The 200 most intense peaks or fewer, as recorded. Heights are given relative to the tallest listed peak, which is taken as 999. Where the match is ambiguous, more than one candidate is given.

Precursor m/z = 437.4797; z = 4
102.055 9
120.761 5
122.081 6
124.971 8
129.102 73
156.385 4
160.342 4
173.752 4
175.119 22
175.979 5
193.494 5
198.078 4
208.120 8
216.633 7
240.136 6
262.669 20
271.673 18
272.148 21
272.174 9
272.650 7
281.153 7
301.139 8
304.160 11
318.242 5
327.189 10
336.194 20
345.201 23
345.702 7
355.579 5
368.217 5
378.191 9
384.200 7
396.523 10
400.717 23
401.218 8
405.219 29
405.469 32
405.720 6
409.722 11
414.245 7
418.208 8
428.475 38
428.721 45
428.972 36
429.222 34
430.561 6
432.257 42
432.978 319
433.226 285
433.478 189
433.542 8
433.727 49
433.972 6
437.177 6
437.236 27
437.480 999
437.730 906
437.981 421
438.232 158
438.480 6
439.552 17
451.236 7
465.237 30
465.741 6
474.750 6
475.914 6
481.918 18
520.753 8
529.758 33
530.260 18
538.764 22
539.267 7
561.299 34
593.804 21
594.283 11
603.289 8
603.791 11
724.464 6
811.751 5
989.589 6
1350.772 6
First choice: ERKKEEEEKEKER [firm]
PTMs: none | Formula: C71H123N23O28 | Calculated monoisotopic mass: 1745.8908 Da | Matched intensity: 90% | Bonds covered: 11 of 12 | From protein: Splicing factor 3A subunit 1 (SF3A1, Q15459) | Position in protein: 256-268 | Organism: Homo sapiens | Residues the ladder does not order: R2-K3
Annotation: a1 at 102.06, y1 at 175.12, y3-NH3^2+ at 208.12, y3^2+ at 216.63, b4-H2O^2+ at 262.67, b4^2+ at 271.67, y4-H2O^2+ at 272.15, b4^2+ 13C at 272.17, y4-H2O^2+ 13C at 272.65, y4^2+ at 281.15, y2 at 304.16, b5-H2O^2+ at 327.19, b5^2+ at 336.19, y5^2+ at 345.20, y5^2+ 13C at 345.70, b6^2+ at 400.72, b6^2+ 13C at 401.22, y12^4+ at 405.22, y12^4+ 13C at 405.47, y12^4+ 13C2 at 405.72, y6^2+ at 409.72, b3 at 414.25, y3 at 432.26, parent-H2O^4+ at 432.98, parent-NH3^4+ at 433.23, parent-NH3^4+ 13C at 433.48, parent-NH3^4+ 13C2 at 433.73, parent^4+ at 437.48, parent^4+ 13C at 437.73, parent^4+ 13C2 at 437.98, parent^4+ 13C3 at 438.23, b7^2+ at 465.24, b7^2+ 13C at 465.74, b11^3+ at 481.92, b8-H2O^2+ at 520.75, b8^2+ at 529.76, b8^2+ 13C at 530.26, y8^2+ at 538.76, y8^2+ 13C at 539.27, y4 at 561.30, b9^2+ at 593.80, y9-H2O^2+ at 594.28, y9^2+ at 603.29, y9^2+ 13C at 603.79

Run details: Sample origin: Homo sapiens. Sample details: strain: HEK293T; medium: DMEM with 10% fetal calf serum and 2 mM glutamine; method: Q Exactive, HCD, label-free. Cleaved with trypsin. Ions fragmented via HCD.